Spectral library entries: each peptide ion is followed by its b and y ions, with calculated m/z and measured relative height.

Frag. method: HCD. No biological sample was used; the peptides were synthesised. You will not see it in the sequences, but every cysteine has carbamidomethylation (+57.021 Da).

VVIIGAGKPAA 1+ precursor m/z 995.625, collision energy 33
199.144/947 "b2";
258.145/490 "y3";
312.228/1000 "b3";
386.240/172 "y4";
425.312/104 "b4";
443.261/157 "y5";
482.334/143 "b5";
514.298/81 "y6";
553.371/97 "b6";
571.320/165 "y7";
610.392/78 "b7";
684.404/109 "y8";
738.487/41 "b8";
797.488/38 "y9";
835.540/92 "b9"

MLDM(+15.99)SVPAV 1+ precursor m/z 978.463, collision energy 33
245.132/181 "b2";
286.176/493 "y3";
360.159/1000 "b3";
507.194/322 "b4";
594.226/194 "b5"

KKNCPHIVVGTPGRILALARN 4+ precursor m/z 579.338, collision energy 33
129.102/1000 "b2(2+)";
133.061/386 "y1";
383.195/377 "b6(2+)";
439.737/324 "b7(2+)";
489.271/245 "b8(2+)";
538.805/59 "b9(2+)";
540.835/148 "y10(2+)";
563.009/72 "y16(3+)";
595.360/42 "y17(3+)";
617.840/41 "b11(2+)";
619.870/443 "y12(2+)";
648.703/46 "y18(3+)";
669.404/741 "y13(2+)";
686.718/219 "y19(3+)";
718.938/920 "y14(2+)";
729.416/373 "y20(3+)";
765.382/107 "b6";
775.480/262 "y15(2+)";
892.536/101 "y17(2+)"

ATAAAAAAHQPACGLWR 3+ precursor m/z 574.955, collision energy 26
173.092/228 "b2";
244.129/99 "b3";
315.166/117 "b4";
386.203/54 "b5";
457.241/20 "b6";
531.304/25 "y4";
562.775/77 "y9(2+)";
598.293/88 "y10(2+)";
633.812/270 "y11(2+)";
669.330/642 "y12(2+)";
691.334/87 "y5";
704.849/756 "y13(2+)";
740.367/647 "y14(2+)";
762.372/22 "y6";
775.886/1000 "y15(2+)";
826.410/52 "y16(2+)";
859.424/310 "y7";
864.432/19 "b10";
987.483/97 "y8";
1124.542/57 "y9"

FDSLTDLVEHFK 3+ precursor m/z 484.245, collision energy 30
147.113/195 "y1";
216.124/53 "y3(2+)";
263.103/664 "b2";
294.181/345 "y2";
350.135/206 "b3";
386.721/112 "y6(2+)";
431.240/488 "y3";
444.235/100 "y7(2+)";
494.759/516 "y8(2+)";
551.301/260 "y9(2+)";
560.283/772 "y4";
594.817/354 "y10(2+)";
652.330/337 "y11(2+)";
659.351/869 "y5";
679.293/153 "b6";
772.435/438 "y6";
887.462/684 "y7";
988.510/1000 "y8";
1101.594/48 "y9"

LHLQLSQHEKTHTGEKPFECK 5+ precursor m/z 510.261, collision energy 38
147.113/179 "y1";
251.150/1000 "b2";
307.143/512 "y2";
340.657/207 "y5(2+)";
364.234/234 "b3";
404.705/44 "y6(2+)";
436.186/153 "y3";
492.293/225 "b4";
497.737/74 "y8(2+)";
548.261/138 "y9(2+)";
576.611/91 "y14(3+)";
583.254/251 "y4";
605.377/33 "b5";
616.790/44 "y10(2+)";
623.331/78 "b16(3+)";
648.307/79 "y16(3+)";
667.314/60 "y11(2+)";
680.307/605 "y5";
686.002/77 "y17(3+)";
731.361/40 "y12(2+)";
795.883/55 "y13(2+)";
808.402/63 "y6";
864.412/40 "y14(2+)";
994.466/60 "y8";
1095.514/50 "y9"